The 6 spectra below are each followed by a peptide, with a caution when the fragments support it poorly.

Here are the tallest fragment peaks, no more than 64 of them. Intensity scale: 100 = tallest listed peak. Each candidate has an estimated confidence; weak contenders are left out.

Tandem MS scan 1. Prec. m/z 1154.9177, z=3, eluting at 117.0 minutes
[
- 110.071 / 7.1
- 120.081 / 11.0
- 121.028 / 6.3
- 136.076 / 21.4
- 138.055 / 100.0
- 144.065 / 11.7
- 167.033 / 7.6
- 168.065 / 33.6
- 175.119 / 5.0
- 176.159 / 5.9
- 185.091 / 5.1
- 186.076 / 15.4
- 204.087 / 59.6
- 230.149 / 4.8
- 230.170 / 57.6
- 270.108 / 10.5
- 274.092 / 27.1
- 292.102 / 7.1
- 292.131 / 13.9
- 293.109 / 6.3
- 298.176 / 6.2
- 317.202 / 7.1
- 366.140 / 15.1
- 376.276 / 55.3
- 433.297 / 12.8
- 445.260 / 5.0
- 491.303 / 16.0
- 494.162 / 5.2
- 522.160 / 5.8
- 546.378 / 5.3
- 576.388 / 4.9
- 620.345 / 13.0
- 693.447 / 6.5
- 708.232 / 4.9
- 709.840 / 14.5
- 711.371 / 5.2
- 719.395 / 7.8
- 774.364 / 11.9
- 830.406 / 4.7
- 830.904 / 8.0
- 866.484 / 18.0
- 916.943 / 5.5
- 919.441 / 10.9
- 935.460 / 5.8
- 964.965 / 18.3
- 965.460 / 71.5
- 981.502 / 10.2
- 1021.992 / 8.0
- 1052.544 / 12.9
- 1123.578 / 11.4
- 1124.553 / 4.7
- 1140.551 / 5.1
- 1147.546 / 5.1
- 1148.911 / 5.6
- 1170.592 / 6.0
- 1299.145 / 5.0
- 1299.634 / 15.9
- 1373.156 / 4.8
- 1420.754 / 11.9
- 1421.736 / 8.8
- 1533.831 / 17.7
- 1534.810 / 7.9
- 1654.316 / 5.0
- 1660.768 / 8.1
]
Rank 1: (+229.16)-SQ(+0.98)C(+57.02)LAEVERDELPGDLPSLAADFVEDK(+229.16), 40%
Fragment assignments:
- Imm-F, 120.081
- intact tag, 230.170
- internal PGD, 270.108
- internal LPS, 298.176
- b1, 317.202
- y1, 376.276
- y2, 491.303
- y3, 620.345
- b10++, 709.840
- b11++, 774.364
- b12++, 830.904
- y5, 866.484
- b6, 919.441
- b15++, 965.460
- y6, 981.502
- b16++, 1021.992
- y7, 1052.544
- y8, 1123.578
- b8, 1147.546
- p-H2O+++, 1148.911
- b19++, 1170.592
- b22++, 1299.145
- y11, 1420.754
- y12, 1533.831

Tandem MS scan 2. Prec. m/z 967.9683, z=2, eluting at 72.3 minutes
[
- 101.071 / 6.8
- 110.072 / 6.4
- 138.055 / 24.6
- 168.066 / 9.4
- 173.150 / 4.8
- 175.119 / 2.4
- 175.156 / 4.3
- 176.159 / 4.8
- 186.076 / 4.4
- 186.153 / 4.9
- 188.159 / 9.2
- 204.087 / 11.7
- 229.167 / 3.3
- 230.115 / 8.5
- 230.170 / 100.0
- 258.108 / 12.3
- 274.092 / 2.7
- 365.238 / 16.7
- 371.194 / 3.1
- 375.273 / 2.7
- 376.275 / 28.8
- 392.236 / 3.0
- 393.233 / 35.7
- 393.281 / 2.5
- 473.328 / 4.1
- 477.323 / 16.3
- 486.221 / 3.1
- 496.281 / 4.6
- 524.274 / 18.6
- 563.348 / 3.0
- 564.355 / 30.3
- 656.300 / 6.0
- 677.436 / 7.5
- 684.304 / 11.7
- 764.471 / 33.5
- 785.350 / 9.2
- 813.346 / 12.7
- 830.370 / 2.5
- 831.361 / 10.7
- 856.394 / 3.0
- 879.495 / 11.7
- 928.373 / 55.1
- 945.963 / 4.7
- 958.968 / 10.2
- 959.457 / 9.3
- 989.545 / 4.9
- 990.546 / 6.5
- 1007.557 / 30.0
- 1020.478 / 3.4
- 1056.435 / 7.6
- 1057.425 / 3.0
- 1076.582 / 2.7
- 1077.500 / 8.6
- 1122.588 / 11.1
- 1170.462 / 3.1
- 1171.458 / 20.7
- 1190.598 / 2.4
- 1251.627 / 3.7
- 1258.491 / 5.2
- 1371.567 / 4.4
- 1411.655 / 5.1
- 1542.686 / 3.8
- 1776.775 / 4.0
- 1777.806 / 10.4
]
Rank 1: (+229.16)-YMC(+57.02)EN(+0.98)QDSISTK(+229.16), 99%
Molecular formula: C75[13C]8H133N17[15N]2O29S2; Precursor error: +2.8 ppm; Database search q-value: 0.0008
Fragment assignments:
- Imm-Q, 101.071
- intact tag, 230.170
- a1, 365.238
- y1, 376.275
- b1, 393.233
- y2, 477.323
- a2, 496.281
- b2, 524.274
- y3, 564.355
- y4, 677.436
- b3, 684.304
- y5, 764.471
- a4, 785.350
- b4, 813.346
- y6, 879.495
- b5, 928.373
- p-H2O++, 958.968
- p-NH3++, 959.457
- y7-H2O, 989.545
- y7, 1007.557
- b6, 1056.435
- y8, 1122.588
- b7, 1171.458
- y9, 1251.627
- b8, 1258.491
- b9, 1371.567
- y10, 1411.655
- y11, 1542.686

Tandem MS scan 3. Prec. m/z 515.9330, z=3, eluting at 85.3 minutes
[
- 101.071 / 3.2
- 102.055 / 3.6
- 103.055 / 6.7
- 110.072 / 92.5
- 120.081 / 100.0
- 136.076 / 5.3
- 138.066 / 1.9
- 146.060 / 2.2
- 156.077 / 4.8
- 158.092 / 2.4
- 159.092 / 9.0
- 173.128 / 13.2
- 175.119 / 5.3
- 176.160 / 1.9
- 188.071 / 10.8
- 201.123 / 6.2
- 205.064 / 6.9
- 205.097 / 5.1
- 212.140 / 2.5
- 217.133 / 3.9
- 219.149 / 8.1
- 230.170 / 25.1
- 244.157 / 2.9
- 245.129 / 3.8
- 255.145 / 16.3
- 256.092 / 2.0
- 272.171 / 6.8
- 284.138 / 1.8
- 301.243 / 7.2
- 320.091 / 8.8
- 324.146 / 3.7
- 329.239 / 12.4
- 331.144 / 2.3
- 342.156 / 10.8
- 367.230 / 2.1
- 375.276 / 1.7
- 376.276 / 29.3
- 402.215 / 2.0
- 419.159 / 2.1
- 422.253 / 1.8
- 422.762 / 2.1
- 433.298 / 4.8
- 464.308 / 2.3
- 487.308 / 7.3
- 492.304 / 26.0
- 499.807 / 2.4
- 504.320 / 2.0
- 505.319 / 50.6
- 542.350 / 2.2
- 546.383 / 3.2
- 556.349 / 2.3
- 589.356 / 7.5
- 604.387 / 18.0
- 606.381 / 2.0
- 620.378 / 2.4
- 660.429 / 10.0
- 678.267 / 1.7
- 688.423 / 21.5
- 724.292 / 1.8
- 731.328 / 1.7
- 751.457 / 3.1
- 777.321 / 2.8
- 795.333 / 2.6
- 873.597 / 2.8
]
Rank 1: TVM(+15.99)GDFGAFVEK(+229.16), 99%
Molecular formula: C67[13C]4H109N14[15N]O21S; Precursor error: +1.6 ppm; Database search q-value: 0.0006
Fragment assignments:
- Imm-E, 102.055
- Imm-F, 120.081
- a2, 173.128
- b2, 201.123
- intact tag, 230.170
- y2-H2O++, 244.157
- internal M(+15.99)GD, 320.091
- y4-H2O++, 367.230
- y1, 376.276
- internal VM(+15.99)GD, 419.159
- y2-H2O, 487.308
- y2, 505.319
- y3, 604.387
- b7, 724.292
- y4, 751.457
- b8-H2O, 777.321
- b8, 795.333

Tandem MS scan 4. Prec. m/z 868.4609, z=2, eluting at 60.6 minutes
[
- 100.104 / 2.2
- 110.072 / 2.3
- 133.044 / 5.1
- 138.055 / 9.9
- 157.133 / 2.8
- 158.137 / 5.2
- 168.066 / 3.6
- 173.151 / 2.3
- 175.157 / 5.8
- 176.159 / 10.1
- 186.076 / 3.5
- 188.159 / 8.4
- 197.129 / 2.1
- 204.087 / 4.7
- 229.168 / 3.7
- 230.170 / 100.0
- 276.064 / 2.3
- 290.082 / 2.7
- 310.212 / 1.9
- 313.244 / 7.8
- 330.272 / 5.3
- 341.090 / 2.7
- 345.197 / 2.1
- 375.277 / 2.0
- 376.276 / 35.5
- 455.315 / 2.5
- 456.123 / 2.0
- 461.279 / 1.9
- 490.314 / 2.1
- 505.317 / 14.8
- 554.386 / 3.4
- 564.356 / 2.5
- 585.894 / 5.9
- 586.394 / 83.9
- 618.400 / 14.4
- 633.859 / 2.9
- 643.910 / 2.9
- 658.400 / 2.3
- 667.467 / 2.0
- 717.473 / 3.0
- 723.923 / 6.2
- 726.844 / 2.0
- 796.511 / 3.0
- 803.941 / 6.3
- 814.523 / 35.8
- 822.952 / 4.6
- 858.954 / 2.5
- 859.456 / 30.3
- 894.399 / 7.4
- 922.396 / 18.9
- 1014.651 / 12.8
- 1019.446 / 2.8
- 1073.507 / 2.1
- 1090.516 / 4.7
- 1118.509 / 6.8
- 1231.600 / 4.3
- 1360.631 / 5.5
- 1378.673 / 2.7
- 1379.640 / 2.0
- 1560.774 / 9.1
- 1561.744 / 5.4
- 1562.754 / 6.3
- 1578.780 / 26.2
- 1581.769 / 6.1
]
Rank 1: EC(+57.02)C(+57.02)DK(+229.16)PVLEK(+229.16), 99%
Molecular formula: C68[13C]8H128N16[15N]2O23S2; Precursor error: +1.3 ppm; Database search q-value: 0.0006
Fragment assignments:
- Imm-C(cam), 133.044
- internal PV, 197.129
- intact tag, 230.170
- internal C(+57.02)D, 276.064
- b2, 290.082
- internal PVL, 310.212
- y1, 376.276
- internal K(+229.16)P, 455.315
- y2, 505.317
- internal K(+229.16)PV, 554.386
- y6++, 586.394
- y3, 618.400
- y7++, 643.910
- internal K(+229.16)PVL, 667.467
- y4, 717.473
- y8++, 723.923
- y5-H2O, 796.511
- y9++, 803.941
- y5, 814.523
- p-H2O++, 859.456
- a5, 894.399
- b5, 922.396
- b6, 1019.446
- a7, 1090.516
- b7, 1118.509
- b8, 1231.600
- b9, 1360.631

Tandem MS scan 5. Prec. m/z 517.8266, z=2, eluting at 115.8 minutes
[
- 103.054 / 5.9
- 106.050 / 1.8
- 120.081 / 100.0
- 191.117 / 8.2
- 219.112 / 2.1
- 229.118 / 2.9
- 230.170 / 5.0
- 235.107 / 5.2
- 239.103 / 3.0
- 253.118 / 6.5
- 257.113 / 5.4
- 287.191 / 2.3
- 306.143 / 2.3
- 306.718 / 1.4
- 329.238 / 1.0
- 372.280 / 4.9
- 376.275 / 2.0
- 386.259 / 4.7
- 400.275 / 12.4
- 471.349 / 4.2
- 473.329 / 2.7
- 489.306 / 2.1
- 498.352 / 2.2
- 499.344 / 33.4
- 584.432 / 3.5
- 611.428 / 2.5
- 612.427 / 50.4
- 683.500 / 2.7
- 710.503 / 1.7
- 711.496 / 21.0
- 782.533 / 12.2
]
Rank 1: (+229.16)-GLVLVAFS, 99%
Molecular formula: C47[13C]4H84N9[15N]O12; Precursor error: +1.1 ppm; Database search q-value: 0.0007; Cleavage: one end was not made by the enzyme
Fragment assignments:
- y1, 106.050
- Imm-F, 120.081
- internal AF-CO, 191.117
- internal AF, 219.112
- intact tag, 230.170
- y2-H2O, 235.107
- y2, 253.118
- b1, 287.191
- y3-H2O, 306.143
- a2, 372.280
- b2, 400.275
- a3, 471.349
- b3, 499.344
- a4, 584.432
- b4, 612.427
- a5, 683.500
- b5, 711.496
- b6, 782.533

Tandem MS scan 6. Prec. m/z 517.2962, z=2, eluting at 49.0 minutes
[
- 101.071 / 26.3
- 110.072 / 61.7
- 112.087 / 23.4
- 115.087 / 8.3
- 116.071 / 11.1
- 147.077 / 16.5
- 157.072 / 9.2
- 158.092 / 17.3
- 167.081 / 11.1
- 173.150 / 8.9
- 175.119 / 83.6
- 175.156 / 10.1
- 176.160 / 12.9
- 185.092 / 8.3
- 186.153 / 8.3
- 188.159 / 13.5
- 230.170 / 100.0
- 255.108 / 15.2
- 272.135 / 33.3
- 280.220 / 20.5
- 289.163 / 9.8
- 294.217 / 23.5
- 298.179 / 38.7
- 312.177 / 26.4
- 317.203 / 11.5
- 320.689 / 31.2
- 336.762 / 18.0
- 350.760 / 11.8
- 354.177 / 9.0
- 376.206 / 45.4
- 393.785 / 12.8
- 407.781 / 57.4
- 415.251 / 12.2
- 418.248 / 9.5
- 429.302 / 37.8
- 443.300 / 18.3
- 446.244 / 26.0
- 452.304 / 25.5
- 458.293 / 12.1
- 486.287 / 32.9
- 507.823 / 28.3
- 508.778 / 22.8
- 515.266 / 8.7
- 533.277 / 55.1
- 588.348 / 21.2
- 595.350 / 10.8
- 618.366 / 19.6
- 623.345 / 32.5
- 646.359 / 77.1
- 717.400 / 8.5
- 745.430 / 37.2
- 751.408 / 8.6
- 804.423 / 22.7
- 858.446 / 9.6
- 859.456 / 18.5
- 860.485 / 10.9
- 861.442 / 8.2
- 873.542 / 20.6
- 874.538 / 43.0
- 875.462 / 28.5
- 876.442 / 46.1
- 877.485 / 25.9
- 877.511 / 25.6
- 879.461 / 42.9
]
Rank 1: (+229.16)-SESLVNR, 99%
Molecular formula: C40[13C]4H77N12[15N]O15; Precursor error: +1.1 ppm; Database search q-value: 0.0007; Cleavage: one end was not made by the enzyme
Fragment assignments:
- Imm-R-NH3, 112.087
- y1-NH3, 158.092
- y1, 175.119
- intact tag, 230.170
- y2-NH3, 272.135
- y2, 289.163
- b1, 317.203
- a2, 418.248
- b2, 446.244
- p-NH3++, 508.778
- b3-H2O, 515.266
- b3, 533.277
- y5, 588.348
- a4, 618.366
- b4, 646.359
- b5, 745.430

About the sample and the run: The specimen is from Canis lupus familiaris. Cerebrospinal fluid proteomes of healthy dogs, dogs with idiopathic epilepsy with or without antiepileptic medication, and dogs with seizures due to structural brain abnormalities were compared. Individual samples were TMT-labelled and multiplexed with a pooled internal standard. Conditions of this sample: material: cerebrospinal fluid. Proteins were cut into peptides with trypsin. MS/MS acquired on Q Exactive Plus.